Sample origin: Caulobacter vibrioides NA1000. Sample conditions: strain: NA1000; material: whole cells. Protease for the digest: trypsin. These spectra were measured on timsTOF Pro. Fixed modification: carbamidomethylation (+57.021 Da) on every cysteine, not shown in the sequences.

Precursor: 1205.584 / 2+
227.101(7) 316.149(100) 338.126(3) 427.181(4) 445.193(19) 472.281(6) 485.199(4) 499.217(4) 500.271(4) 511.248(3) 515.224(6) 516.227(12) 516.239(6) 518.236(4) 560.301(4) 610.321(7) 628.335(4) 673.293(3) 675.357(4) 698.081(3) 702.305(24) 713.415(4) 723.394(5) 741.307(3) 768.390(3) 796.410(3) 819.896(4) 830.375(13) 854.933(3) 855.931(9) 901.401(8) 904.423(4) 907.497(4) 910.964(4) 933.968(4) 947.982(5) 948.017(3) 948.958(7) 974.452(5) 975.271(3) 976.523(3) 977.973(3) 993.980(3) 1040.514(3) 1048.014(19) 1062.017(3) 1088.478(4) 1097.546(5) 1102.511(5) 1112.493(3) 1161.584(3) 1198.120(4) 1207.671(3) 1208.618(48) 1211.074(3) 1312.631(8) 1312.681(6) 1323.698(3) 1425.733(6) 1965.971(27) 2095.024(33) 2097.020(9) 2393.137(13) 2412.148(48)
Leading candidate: SVEALPLHEAYLADAGAWAEPEA
Match probability: 0.90
PTMs: none
Formula: C109H160N26O36
Intensity explained: 49%
Bonds covered: 10 of 22
Protein: Pyridine nucleotide-disulfide oxidoreductase (CCNA_01598, A0A0H3C8H6)
Residues: 481-503
Order taken from the database: S1-E3, A4-L5, P6-E9, A10-L12, A13-D14, G16-A17, P21-A23
Explained peaks: 227.10 internal-EP, 316.15 b3, 427.18 y4-18, 445.19 y4, 472.28 a5, 500.27 b5, 516.23 y5, 702.31 y6, 830.38 y8, 854.93 b17(2+), 901.40 y9, 947.98 b18(2+), 976.52 b9, 1048.01 b20(2+), 1323.70 b12, 1965.97 b19, 2095.02 b20